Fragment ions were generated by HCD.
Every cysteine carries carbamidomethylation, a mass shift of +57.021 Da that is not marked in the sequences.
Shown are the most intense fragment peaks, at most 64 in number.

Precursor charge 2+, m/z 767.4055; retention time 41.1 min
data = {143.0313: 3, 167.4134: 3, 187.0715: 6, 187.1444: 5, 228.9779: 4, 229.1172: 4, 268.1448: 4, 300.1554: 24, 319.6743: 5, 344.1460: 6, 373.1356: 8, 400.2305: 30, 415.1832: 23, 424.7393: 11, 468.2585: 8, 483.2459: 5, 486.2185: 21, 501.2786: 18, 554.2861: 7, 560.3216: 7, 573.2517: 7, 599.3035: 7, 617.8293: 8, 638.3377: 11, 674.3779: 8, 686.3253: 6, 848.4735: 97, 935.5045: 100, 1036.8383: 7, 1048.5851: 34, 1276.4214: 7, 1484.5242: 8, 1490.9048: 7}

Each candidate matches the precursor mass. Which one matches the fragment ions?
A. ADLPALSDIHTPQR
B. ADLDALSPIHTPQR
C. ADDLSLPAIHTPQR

B, ADLDALSPIHTPQR.

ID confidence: almost certain, 99%
Fragment assignments:
400.2305 y(3)
501.2786 y(4)
638.3377 y(5)
848.4735 y(7)
424.7393 y(7)++
935.5045 y(8)
468.2585 y(8)++
1048.5851 y(9)
560.3216 y(10)++
617.8293 y(11)++
674.3779 y(12)++
187.0715 b(2)
300.1554 b(3)
415.1832 b(4)
486.2185 b(5)
599.3035 b(6)
229.1172 int(DL)
344.1460 int(DLD)